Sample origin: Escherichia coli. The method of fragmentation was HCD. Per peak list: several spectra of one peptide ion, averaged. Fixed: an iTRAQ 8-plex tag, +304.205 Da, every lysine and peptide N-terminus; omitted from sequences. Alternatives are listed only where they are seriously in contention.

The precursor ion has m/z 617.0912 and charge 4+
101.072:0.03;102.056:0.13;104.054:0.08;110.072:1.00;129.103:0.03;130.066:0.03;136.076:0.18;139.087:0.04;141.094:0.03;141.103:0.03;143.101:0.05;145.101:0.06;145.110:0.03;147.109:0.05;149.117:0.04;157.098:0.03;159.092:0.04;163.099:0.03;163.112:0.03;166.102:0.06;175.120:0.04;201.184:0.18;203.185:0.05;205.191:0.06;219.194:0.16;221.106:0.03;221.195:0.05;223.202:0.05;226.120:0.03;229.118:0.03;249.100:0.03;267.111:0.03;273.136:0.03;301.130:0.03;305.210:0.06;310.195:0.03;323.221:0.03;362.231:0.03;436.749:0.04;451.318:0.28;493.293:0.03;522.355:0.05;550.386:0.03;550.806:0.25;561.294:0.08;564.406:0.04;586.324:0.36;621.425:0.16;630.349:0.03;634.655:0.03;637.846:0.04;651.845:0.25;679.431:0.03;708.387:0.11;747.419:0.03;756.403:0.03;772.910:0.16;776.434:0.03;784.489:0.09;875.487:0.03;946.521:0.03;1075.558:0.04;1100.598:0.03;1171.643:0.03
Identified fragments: 101.072 -> imm Q, 102.056 -> imm E, 104.054 -> imm M, 110.072 -> imm H, 136.076 -> imm Y, 226.120 -> int(PQ), 229.118 -> int(LD), 249.100 -> int(EH-H2O), 267.111 -> int(EH), 273.136 -> int(HY-CO), 301.130 -> int(HY), 305.210 -> tag ion, 362.231 -> b1, 436.749 -> b5++, 451.318 -> y1, 493.293 -> b6++, 550.806 -> b7++, 561.294 -> b12+++, 564.406 -> y2, 586.324 -> b8++, 621.425 -> y3, 630.349 -> b3-NH3, 634.655 -> b14+++, 651.845 -> b9++, 708.387 -> b10++, 772.910 -> b11++, 784.489 -> y4, 1100.598 -> b7, 1171.643 -> b8
Peptide call: GREPQLDAMLEHYGIK
Reliability: 0.99
Other contenders: -
Molecular formula: C95[13C]14H177N29[15N]2O31S
Intensity explained: 70%
Source protein: Oligopeptidase A (prlC, P27298)
Stretches of unproven order: R2-Q5